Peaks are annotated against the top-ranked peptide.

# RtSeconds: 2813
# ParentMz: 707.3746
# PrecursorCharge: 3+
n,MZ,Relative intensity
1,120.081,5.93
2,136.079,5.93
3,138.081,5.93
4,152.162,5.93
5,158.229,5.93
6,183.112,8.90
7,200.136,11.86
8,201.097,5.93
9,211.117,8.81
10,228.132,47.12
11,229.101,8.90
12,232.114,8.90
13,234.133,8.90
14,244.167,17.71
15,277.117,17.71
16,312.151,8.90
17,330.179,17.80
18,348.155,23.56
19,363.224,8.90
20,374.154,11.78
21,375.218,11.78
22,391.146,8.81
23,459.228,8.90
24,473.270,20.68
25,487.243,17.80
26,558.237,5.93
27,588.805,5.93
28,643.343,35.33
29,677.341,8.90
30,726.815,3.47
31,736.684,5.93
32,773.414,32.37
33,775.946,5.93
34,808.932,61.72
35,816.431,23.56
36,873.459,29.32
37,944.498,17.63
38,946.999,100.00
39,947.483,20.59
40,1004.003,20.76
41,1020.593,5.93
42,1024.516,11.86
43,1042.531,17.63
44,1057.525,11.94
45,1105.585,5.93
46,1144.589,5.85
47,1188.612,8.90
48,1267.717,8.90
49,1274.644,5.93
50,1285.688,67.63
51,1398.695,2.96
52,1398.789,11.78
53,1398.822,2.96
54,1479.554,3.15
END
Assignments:
244.167	y2 +PK
473.270	y4 +TQ
944.498	y8
1188.612	y10 +ML
1285.688	y11 +P
643.343	y11²⁺
1398.789	y12 +L
773.414	y13²⁺ +F
808.932	y14²⁺ +A
873.459	y15²⁺ +E
946.999	y16²⁺ +F
1004.003	y17²⁺ +N
228.132	b2 +LN
200.136	a2
229.101	internal-PM
277.117	internal-FE
348.155	internal-FEA
120.081	immonium F
Sequence: LNFEAFLPMLKEVDTQPK (almost certain, 99%)
Modifications: none | Theoretical neutral mass: 2119.1024 Da | Precursor error: -0.2 ppm | Share of listed intensity explained: 63% | Bond coverage: 11 of 17 | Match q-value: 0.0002 | Observed mass: 2119.102 Da | Order not fixed by the main ion series: M9-L10, K11-D14, T15-Q16, P17-K18

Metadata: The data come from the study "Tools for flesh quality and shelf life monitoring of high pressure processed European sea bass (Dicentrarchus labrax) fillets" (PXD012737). Sample organism: Dicentrarchus labrax. Conditions of this sample: run type: pooled QC. Proteins were proteolysed with trypsin. MS used: TripleTOF 5600.